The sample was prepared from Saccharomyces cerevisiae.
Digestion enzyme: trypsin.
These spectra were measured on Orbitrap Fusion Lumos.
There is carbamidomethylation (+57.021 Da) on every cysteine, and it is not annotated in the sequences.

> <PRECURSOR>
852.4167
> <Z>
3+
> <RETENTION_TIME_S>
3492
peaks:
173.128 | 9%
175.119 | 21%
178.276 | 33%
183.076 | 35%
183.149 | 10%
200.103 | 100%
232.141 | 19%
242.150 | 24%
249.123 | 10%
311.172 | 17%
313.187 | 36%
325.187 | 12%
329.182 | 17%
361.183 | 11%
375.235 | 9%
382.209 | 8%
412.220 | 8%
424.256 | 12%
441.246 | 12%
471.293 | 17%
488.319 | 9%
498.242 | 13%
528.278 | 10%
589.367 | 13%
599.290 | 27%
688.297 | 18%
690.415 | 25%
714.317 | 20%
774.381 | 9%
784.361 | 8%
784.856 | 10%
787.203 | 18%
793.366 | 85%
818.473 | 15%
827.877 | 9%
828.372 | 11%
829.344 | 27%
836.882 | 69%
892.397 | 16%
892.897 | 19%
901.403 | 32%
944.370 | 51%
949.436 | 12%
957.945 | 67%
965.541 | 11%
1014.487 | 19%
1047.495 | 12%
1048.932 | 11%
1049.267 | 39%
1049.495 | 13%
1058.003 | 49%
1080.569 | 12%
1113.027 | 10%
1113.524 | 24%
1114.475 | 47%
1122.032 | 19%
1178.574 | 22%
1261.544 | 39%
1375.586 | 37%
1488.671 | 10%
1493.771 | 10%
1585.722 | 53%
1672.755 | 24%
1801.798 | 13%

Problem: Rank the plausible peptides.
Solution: AQLQSIIESPLNFK[Acetyl]DDDTHEGR
Probability: 0.90

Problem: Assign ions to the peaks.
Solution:
mz,ion
175.119,y1
183.076,b2-NH3
200.103,b2
232.141,y2
242.150,int QL
311.172,int LQS-H2O
313.187,b3
325.187,int PLN
329.182,int LQS
361.183,y3
412.220,int SPLN
441.246,b4
498.242,y4
528.278,b5
599.290,y5
688.297,y11++
714.317,y6
784.361,y13-H2O++
784.856,y13-NH3++
793.366,y13++
827.877,y14-H2O++
828.372,y14-NH3++
829.344,y7
836.882,y14++
892.397,y15-H2O++
892.897,y15-NH3++
901.403,y15++
944.370,y8
949.436,y16-NH3++
957.945,y16++
1014.487,y17++
1049.495,y18-NH3++
1058.003,y18++
1113.027,y19-H2O++
1113.524,y19-NH3++
1114.475,y9
1122.032,y19++
1178.574,y20++
1261.544,y10
1375.586,y11
1488.671,y12
1585.722,y13
1672.755,y14
1801.798,y15

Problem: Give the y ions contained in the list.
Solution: y1, y2, y3, y4, y5, y6, y7, y8, y9, y10, y11, y12, y13, y14, y15, y16, y17, y18, y19 and y20.

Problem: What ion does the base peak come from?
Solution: m/z 200.103 represents b2, namely the first 2 residues (AQ), charge 1+.

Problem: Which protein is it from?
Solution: DNA replication regulator SLD3 (SLD3, P53135), residues 614 to 635.